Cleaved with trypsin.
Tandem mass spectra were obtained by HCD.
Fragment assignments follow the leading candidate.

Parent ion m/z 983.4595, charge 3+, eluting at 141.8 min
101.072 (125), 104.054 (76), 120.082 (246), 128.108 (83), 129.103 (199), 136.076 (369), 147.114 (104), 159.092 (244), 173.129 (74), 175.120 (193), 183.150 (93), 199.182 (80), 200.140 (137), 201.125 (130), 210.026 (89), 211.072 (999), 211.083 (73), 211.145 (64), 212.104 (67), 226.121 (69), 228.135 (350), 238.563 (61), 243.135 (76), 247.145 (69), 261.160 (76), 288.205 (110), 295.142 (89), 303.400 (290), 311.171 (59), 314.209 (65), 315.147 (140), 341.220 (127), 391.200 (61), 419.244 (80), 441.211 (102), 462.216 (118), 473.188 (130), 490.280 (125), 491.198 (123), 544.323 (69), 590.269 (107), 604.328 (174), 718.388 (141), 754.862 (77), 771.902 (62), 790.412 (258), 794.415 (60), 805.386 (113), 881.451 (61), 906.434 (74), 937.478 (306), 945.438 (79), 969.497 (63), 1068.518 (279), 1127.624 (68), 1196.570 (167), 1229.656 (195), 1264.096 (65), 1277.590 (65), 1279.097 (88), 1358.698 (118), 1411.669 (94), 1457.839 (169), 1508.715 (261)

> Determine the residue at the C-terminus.
The residue is arginine (R).

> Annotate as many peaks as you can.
{"immonium Q": 101.072, "immonium M": 104.054, "immonium F": 120.082, "immonium Y": 136.076, "immonium W": 159.092, "a2": 173.129, "y1": 175.120, "b2": 201.125, "y2": 288.205, "y3": 419.244, "int PSQQ": 441.211, "int QFW": 462.216, "y4": 490.280, "y5": 604.328, "y12^2": 754.862, "y6": 790.412, "y7": 937.478, "b9-H2O": 945.438, "y8": 1068.518, "y9": 1196.570, "b11": 1277.590, "y11": 1411.669, "y12": 1508.715}

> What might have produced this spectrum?
VTEDGSVQFWQYPSQQMFWNAMLR
P(correct): 99%

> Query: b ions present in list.
b2 and b11.

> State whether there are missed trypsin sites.
Missed cleavages: none.

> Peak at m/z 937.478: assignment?
You are looking at y7 at m/z 937.478, which corresponds to the last 7 residues (FWNAMLR), charge 1+.

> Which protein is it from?
Holocytochrome c-type synthase (Cchl, Q9VD55), residues 104 to 127.